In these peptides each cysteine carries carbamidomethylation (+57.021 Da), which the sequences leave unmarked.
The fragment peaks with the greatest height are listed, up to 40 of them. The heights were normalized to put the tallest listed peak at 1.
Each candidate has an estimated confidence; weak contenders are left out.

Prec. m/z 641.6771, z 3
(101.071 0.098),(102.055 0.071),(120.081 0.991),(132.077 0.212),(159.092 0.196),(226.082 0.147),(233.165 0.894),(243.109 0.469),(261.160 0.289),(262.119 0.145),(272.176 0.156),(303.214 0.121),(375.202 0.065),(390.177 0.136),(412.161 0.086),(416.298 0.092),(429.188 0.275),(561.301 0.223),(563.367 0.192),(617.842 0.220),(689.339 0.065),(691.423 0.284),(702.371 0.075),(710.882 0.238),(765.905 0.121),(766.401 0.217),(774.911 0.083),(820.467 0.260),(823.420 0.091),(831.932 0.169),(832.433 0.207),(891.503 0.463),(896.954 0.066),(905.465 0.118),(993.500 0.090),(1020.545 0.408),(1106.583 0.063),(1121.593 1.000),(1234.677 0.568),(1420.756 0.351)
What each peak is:
101.071	immonium Q
102.055	immonium E
120.081	immonium F
159.092	immonium W
233.165	a2
243.109	int(NQ)
261.160	b2
262.119	int(FN)
303.214	y2
375.202	b3
390.177	int(FNQ)
416.298	y3
429.188	int(NQW)
561.301	y9(2+)
563.367	y4
617.842	y10(2+)
689.339	b5
691.423	y5
702.371	y11-NH3(2+)
710.882	y11(2+)
765.905	y12-H2O(2+)
766.401	y12-NH3(2+)
774.911	y12(2+)
820.467	y6
823.420	y13-NH3(2+)
831.932	y13(2+)
832.433	y13(2+) 13C
891.503	y7
896.954	y14-NH3(2+)
905.465	y14(2+)
1020.545	y8
1121.593	y9
1234.677	y10
1420.756	y11
Assignment: IFNQWLTEAEQFLRK
Confidence in the match: 99%
Also possible: none found
Modified residues: none
Error: +2.3 ppm
Share of listed intensity explained: 92%
Bonds covered: 13 of 14
Order taken from the database: R14-K15

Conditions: The biological source of the sample is Homo sapiens. Conditions of this sample: material: right atrium biopsy; clinical group: mitral valve regurgitation; fraction: 6. Digestion protease: trypsin. Peptides were fragmented with HCD and the spectra were recorded on Q Exactive.